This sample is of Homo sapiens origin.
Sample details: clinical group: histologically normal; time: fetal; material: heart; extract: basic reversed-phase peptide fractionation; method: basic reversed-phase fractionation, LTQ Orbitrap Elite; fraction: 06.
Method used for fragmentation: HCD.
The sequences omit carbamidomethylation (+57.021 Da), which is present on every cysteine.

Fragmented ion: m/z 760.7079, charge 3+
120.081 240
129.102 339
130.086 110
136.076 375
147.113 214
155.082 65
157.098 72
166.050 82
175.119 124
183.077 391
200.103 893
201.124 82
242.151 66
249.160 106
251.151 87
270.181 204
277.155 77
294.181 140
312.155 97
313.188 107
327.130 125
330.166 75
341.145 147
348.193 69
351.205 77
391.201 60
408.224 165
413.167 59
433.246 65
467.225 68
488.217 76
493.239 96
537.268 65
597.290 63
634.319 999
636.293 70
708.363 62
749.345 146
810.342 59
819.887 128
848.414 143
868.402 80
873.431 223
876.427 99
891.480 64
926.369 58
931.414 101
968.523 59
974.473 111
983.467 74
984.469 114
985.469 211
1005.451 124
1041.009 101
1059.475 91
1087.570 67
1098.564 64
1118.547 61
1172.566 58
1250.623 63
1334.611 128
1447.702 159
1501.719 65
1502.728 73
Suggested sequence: AQLSELHCDKLHVDPENFK 99%
Modified residues: only the fixed ones; Calculated monoisotopic mass: 2279.1005 Da; Precursor error: +0.6 ppm; Neutral mass: 2279.102 Da; Order not fixed by the main ion series: A1-Q2, S4-E5, C8-K10
Annotated peaks:
- 634.319: y5
- 200.103: b2
- 183.077: b2-NH3
- 129.102: y1-H2O
- 120.081: imm(F)
- 147.113: y1
- 985.469: y8
- 408.224: y3
- 341.145: internal PEN
- 749.345: y6
- 848.414: y7
- 294.181: y2
- 819.887: y13^2
- 984.469: y16^2
- 130.086: y1-NH3
- 313.188: b3
- 1041.009: y17^2
- 876.427: y14^2
- 312.155: internal VDP
- 493.239: y8^2
- 251.151: internal LH
- 201.124: internal LS
- 277.155: y2-NH3
- 488.217: internal PENF
- 330.166: internal LSE
- 1502.728: y12 M+1
- 467.225: internal SELH
- 242.151: internal QL
- 537.268: y4
- 1501.719: y12
- 1098.564: y9
- 391.201: y3-NH3